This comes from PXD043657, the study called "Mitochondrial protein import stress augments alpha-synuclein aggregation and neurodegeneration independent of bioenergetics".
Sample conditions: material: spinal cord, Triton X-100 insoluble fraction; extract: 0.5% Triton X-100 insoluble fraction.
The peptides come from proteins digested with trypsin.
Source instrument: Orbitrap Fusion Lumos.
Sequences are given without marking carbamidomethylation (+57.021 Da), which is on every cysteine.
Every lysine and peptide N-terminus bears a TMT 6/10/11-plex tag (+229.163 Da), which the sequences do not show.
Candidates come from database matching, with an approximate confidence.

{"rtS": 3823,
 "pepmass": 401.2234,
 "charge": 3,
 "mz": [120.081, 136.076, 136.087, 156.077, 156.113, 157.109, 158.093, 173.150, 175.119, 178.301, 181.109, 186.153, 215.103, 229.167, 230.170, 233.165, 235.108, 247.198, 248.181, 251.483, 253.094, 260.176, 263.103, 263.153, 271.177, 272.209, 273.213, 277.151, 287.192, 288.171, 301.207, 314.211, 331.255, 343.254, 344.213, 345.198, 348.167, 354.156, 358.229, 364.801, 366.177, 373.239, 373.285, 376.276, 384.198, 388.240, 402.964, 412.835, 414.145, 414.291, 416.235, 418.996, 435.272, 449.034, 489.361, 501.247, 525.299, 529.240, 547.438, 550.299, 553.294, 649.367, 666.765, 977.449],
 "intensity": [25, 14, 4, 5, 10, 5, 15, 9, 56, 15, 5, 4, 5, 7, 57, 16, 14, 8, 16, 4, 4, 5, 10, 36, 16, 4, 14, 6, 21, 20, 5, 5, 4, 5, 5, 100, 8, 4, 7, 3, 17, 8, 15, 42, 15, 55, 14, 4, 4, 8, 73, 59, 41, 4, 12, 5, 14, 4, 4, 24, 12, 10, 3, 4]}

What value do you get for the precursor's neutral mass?
Computed: 1200.648 Da. Method: (m/z − 1.00728) × 3.

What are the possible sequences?
  DAHVDFLR, probability 99%

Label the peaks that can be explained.
- imm F, 120.081
- y1-18, 157.109
- y1-17, 158.093
- y1, 175.119
- internal VD, 215.103
- cleaved tag, 230.170
- internal DF-28, 235.108
- internal DF, 263.103
- y2-17, 271.177
- b3^2, 277.151
- b1, 345.198
- b5^2, 384.198
- a2, 388.240
- b2, 416.235
- y3, 435.272
- a3, 525.299
- y4, 550.299
- b3, 553.294
- y5, 649.367

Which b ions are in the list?
b1, b2, b3 and b5.